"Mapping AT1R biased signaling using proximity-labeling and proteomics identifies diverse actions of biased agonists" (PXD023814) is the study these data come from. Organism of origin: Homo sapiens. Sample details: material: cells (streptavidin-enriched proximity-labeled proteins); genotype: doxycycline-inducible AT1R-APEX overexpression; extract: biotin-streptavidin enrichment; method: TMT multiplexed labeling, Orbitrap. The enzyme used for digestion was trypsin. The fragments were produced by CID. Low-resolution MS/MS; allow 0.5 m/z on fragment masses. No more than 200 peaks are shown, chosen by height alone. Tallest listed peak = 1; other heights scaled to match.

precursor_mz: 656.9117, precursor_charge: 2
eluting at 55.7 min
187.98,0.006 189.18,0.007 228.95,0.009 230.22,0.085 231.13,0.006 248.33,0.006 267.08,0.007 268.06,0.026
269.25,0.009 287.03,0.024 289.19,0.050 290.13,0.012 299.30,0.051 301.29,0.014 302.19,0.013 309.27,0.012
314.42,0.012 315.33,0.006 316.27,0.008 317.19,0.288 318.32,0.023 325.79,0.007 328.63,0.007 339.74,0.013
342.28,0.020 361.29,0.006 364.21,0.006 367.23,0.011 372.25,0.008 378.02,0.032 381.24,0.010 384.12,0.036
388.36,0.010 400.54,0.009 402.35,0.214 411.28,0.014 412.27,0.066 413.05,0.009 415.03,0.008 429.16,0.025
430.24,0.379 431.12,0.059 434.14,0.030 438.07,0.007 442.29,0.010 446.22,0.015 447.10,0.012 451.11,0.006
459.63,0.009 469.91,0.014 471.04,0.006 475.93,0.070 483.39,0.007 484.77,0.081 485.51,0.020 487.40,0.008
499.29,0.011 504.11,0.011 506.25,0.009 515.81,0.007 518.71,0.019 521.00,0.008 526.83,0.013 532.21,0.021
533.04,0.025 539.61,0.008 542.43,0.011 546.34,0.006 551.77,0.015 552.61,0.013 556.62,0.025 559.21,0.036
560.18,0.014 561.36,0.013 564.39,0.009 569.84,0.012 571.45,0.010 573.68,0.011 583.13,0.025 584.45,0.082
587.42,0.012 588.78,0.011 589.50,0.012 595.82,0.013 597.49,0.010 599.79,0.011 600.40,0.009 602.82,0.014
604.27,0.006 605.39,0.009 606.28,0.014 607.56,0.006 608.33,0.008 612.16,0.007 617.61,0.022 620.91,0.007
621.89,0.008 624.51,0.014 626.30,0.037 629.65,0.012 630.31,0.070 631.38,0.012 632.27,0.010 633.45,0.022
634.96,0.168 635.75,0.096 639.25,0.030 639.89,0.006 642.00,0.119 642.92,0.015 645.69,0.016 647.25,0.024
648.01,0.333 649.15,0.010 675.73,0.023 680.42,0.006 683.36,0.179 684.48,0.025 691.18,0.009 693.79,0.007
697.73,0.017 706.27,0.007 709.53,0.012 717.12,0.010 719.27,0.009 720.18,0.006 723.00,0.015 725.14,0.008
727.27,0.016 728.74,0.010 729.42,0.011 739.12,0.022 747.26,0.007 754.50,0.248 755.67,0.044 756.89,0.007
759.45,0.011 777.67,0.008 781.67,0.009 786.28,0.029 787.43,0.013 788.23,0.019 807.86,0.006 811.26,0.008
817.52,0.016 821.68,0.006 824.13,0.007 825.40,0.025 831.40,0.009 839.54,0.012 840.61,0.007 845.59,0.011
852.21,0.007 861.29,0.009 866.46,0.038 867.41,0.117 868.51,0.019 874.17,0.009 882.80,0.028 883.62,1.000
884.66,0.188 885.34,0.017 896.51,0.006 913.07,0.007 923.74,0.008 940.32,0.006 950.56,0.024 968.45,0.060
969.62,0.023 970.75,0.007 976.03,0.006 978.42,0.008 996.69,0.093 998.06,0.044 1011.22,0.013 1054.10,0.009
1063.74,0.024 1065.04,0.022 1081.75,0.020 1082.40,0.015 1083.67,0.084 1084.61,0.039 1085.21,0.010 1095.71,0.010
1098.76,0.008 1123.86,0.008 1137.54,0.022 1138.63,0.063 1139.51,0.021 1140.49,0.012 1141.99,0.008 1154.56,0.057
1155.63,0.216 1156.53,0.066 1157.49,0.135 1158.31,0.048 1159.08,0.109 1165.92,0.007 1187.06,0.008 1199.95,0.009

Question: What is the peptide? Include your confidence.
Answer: {"[TMT6plex]-SLPGVALTLGR": "secure"}

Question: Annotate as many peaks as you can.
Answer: a1 (289.19); b1 (317.19); a2 (402.35); b2-H2O (412.27); y4-NH3 (429.16); b2 (430.24); b2 13C (431.12); y5 (559.21); y5 13C (560.18); b4 (584.45); y6 (630.31); y6 13C (631.38); precursor-H2O++ (648.01); b5 (683.36); b5 13C (684.48); b6 (754.50); b6 13C (755.67); y9-NH3 (866.46); b7 (867.41); b7 13C (868.51); y9 (883.62); y9 13C (884.66); b8-H2O (950.56); b8 (968.45); b8 13C (969.62); y10 (996.69); b9-H2O (1063.74); b9 (1081.75); b10 (1138.63); b10 13C (1139.51)

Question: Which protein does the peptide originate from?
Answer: Serine/threonine-protein phosphatase 4 regulatory subunit 1 (PPP4R1, Q8TF05), residues 648 to 658.

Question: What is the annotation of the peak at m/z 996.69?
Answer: m/z 996.69 is due to y10, that is, the last 10 residues (LPGVALTLGR), charge 1+.

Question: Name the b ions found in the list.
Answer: b1, b2, b4, b5, b6, b7, b8, b9 and b10.

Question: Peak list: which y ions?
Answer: y5, y6, y9 and y10.